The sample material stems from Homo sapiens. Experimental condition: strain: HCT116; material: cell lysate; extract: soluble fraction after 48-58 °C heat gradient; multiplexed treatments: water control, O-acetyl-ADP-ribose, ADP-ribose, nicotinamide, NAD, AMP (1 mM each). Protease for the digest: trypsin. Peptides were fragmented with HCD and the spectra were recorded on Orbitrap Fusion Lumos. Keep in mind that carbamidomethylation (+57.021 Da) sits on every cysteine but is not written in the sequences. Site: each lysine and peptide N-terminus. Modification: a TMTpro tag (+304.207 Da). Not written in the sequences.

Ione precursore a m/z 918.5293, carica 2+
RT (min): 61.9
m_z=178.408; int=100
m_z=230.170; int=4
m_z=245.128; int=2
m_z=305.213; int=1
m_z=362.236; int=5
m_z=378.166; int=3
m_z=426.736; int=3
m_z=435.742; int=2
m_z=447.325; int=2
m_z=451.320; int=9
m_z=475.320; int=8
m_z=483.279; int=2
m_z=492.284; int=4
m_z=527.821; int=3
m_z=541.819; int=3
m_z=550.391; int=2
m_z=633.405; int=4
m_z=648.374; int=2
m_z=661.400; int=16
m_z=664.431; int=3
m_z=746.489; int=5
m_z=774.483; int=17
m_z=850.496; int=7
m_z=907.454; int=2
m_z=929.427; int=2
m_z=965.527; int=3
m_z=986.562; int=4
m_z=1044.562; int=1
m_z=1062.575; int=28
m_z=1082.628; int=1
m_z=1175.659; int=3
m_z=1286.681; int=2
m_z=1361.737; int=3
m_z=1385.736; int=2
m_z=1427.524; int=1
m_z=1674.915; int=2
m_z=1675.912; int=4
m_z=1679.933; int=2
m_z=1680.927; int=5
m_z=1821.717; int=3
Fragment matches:
y7 1062.575
b4 774.483
b3 661.400
y1 451.320
b2 475.320
y5 850.496
a4 746.489
b1 362.236
b6 986.562
a3 633.405
y8 1175.659
y9 1361.737
y3 664.431
y6 965.527
a2 447.325
b10 1385.736
b9 1286.681
y2 550.391
y7-H2O 1044.562
cleaved tag 305.213
Proposed peptide: GIWIPDGENVK
Probability: 0.99
Theoretical neutral mass: 1835.0438 Da
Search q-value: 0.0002
Measured neutral mass: 1835.044 Da